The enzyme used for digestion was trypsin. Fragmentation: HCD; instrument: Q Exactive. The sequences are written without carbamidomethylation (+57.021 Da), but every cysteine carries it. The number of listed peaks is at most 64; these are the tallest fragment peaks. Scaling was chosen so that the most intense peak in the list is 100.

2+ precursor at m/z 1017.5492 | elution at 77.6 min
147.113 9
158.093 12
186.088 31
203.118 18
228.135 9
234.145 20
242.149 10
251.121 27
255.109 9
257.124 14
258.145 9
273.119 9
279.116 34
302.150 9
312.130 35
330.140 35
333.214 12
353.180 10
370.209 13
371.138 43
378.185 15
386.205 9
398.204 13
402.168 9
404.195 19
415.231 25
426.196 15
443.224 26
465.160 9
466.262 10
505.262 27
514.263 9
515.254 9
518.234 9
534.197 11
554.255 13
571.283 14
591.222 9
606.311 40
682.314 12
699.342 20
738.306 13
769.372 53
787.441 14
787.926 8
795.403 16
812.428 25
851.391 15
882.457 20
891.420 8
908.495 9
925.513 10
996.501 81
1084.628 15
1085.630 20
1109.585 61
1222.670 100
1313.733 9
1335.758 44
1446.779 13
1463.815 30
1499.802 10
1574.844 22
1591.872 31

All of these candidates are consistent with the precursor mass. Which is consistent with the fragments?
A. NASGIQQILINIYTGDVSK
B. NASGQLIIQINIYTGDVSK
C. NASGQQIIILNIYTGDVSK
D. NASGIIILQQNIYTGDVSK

NASGIQQILINIYTGDVSK, listed as A.

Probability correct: 99%
Peak annotations: 147.113 [y1]; 158.093 [a2]; 186.088 [b2]; 228.135 [internal-IN]; 234.145 [y2]; 242.149 [internal-IQ]; 255.109 [b3-H2O]; 257.124 [internal-QQ]; 258.145 [internal-SGI]; 273.119 [b3]; 312.130 [b4-H2O]; 330.140 [b4]; 333.214 [y3]; 370.209 [internal-IQQ]; 386.205 [internal-SGIQ]; 415.231 [a5]; 426.196 [b5-NH3]; 443.224 [b5]; 505.262 [y5]; 554.255 [b6-NH3]; 571.283 [b6]; 606.311 [y6]; 682.314 [b7-NH3]; 699.342 [b7]; 769.372 [y7]; 787.441 [y14-H2O++]; 787.926 [y14-NH3++]; 795.403 [b8-NH3]; 812.428 [b8]; 882.457 [y8]; 925.513 [b9]; 996.501 [y9]; 1109.585 [y10]; 1222.670 [y11]; 1335.758 [y12]; 1446.779 [y13-NH3]; 1463.815 [y13]; 1574.844 [y14-NH3]; 1591.872 [y14]